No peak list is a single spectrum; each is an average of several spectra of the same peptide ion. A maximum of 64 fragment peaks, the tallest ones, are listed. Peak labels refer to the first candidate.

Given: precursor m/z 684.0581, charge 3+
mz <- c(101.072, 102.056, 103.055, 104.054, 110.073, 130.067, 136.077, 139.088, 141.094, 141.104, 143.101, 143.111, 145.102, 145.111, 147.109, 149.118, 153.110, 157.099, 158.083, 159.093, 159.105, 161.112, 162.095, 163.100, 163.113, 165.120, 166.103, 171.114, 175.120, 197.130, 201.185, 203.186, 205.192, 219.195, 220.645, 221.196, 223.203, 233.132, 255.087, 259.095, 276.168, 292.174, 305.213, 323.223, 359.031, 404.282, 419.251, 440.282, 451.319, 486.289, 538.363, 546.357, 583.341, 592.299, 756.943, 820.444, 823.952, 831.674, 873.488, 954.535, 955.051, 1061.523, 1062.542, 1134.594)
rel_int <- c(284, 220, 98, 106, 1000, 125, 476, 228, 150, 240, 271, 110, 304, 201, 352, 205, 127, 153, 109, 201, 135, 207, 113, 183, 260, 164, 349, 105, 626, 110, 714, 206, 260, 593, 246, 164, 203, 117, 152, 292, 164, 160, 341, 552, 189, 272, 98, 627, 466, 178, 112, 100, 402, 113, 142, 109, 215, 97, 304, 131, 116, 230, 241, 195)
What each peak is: 175.120 -> y1+ +R, 1134.594 -> y10+, 823.952 -> y15++, 404.282 -> b1+ +(+304.21)-V, 546.357 -> b3+ +AA, 756.943 -> b12++, 102.056 -> Imm-E, 136.077 -> Imm-Y, 305.213 -> intact tag
Match: (+304.21)-VAAITRPAEAVEYISR
Estimated probability: 90%
Share of listed intensity explained: 16%
Protein match: Glyoxylate/hydroxypyruvate reductase A (ghrA, P75913)
Species: Escherichia coli
Residues the ladder does not order: I4-R6, P7-E12, Y13-S15

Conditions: Species of origin: Escherichia coli. Note that fragmentation was by HCD.